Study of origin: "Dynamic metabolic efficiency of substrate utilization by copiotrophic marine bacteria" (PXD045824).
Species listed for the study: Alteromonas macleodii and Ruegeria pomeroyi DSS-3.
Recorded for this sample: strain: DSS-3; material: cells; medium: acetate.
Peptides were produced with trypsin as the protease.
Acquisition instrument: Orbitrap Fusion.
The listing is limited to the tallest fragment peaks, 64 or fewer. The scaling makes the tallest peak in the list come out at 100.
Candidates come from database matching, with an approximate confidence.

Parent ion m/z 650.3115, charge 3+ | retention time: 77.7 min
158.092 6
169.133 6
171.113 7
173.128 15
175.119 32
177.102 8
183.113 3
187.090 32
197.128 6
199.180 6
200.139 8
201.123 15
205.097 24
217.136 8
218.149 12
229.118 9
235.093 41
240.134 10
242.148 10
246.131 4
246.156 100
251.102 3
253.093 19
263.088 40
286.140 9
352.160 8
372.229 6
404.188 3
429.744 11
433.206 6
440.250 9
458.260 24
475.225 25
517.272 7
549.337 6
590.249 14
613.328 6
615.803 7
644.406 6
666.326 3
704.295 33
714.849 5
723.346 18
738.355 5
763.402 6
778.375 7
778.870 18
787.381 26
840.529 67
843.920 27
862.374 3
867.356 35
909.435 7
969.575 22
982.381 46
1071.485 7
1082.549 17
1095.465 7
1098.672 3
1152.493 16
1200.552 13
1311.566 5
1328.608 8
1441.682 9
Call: MMIQNTGAEDDRLIDAR
Confidence: very strong, 99%
Mass error: -0.8 ppm | Backbone bonds with an ion: 10 of 16 | Protein match: Copper-binding protein (SPO0976, Q5LUS7) | Protein's organism: Ruegeria pomeroyi | Neutral mass: 1947.913 Da | Termini: one end was not made by the enzyme
Annotation:
- 175.119: y1+
- 246.156: y2+
- 372.229: y6++
- 429.744: y7++
- 615.803: y11++
- 666.326: y12++
- 723.346: y13++
- 787.381: y14++
- 843.920: y15++
- 909.435: y16++
- 263.088: b2+
- 158.092: y1-NH3+
- 714.849: y13-NH3++
- 778.375: y14-H2O++
- 778.870: y14-NH3++
- 235.093: a2+